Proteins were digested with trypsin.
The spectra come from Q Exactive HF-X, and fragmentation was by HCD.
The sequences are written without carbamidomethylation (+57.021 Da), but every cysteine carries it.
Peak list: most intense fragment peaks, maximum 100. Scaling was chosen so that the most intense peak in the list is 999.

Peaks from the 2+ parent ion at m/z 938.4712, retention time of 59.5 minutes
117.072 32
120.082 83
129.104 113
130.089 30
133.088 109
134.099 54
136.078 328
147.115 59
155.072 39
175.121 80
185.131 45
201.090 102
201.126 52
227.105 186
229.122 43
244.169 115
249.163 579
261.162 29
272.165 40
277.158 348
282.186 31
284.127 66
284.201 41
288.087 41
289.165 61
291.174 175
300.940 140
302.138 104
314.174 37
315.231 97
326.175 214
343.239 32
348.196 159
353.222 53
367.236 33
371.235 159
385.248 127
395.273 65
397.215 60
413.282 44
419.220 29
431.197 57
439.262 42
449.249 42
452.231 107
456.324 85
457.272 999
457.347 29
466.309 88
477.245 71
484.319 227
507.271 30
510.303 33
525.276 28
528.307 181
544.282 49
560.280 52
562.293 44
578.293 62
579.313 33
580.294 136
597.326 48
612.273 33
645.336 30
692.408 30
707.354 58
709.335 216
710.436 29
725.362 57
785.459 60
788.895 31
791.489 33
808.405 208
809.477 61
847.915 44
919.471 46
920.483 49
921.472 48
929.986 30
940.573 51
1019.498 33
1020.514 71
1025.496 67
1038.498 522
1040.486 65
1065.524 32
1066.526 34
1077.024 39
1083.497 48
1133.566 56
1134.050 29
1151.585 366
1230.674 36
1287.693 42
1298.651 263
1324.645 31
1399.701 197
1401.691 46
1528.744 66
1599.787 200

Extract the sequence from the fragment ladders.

The neutral mass calculated from the precursor m/z 938.4712 and charge 2+ is 1874.928 Da.

For the y series, read from the C-terminus and start from water plus a proton (19.018):
y1 175.121: +156.103 = R
y2 289.165: +114.044 = N
y3 452.231: +163.066 = Y
y4 580.294: +128.063 = Q
y5 709.335: +129.041 = E
y6 808.405: +99.070 = V
y8 1038.498: +230.093 = a gap that fits E + T, or M + V (order open)
y9 1151.585: +113.087 = L/I
y10 1298.651: +147.066 = F
y11 1399.701: +101.050 = T
y12 1528.744: +129.043 = E
y13 1599.787: +71.043 = A
Whole peptide (MH+) minus the last y ion: 276.15 = a gap that fits L/I + Y (order open)

b series, read from the N-terminus, beginning at a proton (1.007):
b2 277.158: +276.151 = a gap that fits L/I + Y (order open)
b3 348.196: +71.038 = A
b4 477.245: +129.049 = E
b5 578.293: +101.048 = T
b6 725.362: +147.069 = F

What the steps support is (276.151 Da)AETFL(230.093 Da)VEQYNR; they leave the rest open. L stands for leucine or isoleucine, which have the same mass.

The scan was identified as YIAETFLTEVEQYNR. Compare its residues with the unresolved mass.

The gap of 276.151 is YI, calculated 276.147.
The gap of 230.093 is TE, calculated 230.090.
Peptide mass: 1874.905 Da (calculated).

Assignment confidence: secure, 99%
Identified fragments: 120.082 [immonium F], 136.078 [immonium Y], 175.121 [y1], 185.131 [internal IA], 201.090 [internal AE], 201.126 [internal EV-CO], 229.122 [internal EV], 249.163 [a2], 261.162 [internal FL], 277.158 [b2], 284.127 [internal AET-H2O], 289.165 [y2], 302.138 [internal AET], 314.174 [internal IAE], 348.196 [b3], 452.231 [y3], 477.245 [b4], 560.280 [b5-H2O], 578.293 [b5], 580.294 [y4], 707.354 [b6-H2O], 709.335 [y5], 725.362 [b6], 808.405 [y6], 1038.498 [y8], 1133.566 [y9-H2O], 1151.585 [y9], 1298.651 [y10], 1399.701 [y11], 1528.744 [y12], 1599.787 [y13]